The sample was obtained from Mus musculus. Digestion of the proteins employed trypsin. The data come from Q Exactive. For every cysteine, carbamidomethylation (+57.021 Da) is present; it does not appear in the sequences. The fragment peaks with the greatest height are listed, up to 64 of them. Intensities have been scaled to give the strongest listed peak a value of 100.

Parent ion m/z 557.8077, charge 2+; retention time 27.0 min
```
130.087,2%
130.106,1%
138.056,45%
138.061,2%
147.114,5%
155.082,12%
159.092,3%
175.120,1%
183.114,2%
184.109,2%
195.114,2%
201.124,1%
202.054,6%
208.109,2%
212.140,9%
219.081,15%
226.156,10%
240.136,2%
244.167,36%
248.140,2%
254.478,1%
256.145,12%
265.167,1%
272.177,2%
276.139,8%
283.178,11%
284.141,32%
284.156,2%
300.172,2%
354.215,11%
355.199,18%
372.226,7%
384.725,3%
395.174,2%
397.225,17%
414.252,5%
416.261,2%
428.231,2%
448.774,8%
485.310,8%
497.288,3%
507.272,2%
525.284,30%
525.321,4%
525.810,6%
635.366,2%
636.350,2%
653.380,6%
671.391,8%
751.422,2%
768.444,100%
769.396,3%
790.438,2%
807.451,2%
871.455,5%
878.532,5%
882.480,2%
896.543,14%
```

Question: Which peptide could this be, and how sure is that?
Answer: AM[+15.9949]KPWIQPK
Conf.: 0.99

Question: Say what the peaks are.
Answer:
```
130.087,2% y1-NH3
130.106,1% ?
138.056,45% ?
138.061,2% ?
147.114,5% y1
155.082,12% b2-CH4SO
159.092,3% immonium W
175.120,1% ?
183.114,2% ?
184.109,2% ?
195.114,2% ?
201.124,1% ?
202.054,6% ?
208.109,2% ?
212.140,9% ?
219.081,15% b2
226.156,10% y2-H2O
240.136,2% ?
244.167,36% y2
248.140,2% ?
254.478,1% ?
256.145,12% internal-PW-CO
265.167,1% ?
272.177,2% internal-WI-CO
276.139,8% internal-M[+15.9949]K
283.178,11% b3-CH4SO
284.141,32% internal-PW
284.156,2% ?
300.172,2% internal-WI
354.215,11% y3-H2O
355.199,18% y3-NH3
372.226,7% y3
384.725,3% y6++
395.174,2% ?
397.225,17% internal-PWI
414.252,5% ?
416.261,2% ?
428.231,2% internal-WIQ
448.774,8% y7++
485.310,8% y4
497.288,3% ?
507.272,2% ?
525.284,30% internal-PWIQ
525.321,4% internal-KPWI
525.810,6% p-CH4SO++
635.366,2% ?
636.350,2% ?
653.380,6% ?
671.391,8% y5
751.422,2% y6-NH3
768.444,100% y6
769.396,3% ?
790.438,2% ?
807.451,2% b7-CH4SO
871.455,5% b7
878.532,5% ?
882.480,2% ?
896.543,14% y7
```

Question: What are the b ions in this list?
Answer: b2 and b7.

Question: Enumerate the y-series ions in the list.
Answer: y1, y2, y3, y4, y5, y6 and y7.

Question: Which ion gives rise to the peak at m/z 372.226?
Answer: At m/z 372.226 the ion is y3, which denotes the last 3 residues (QPK), charge 1+.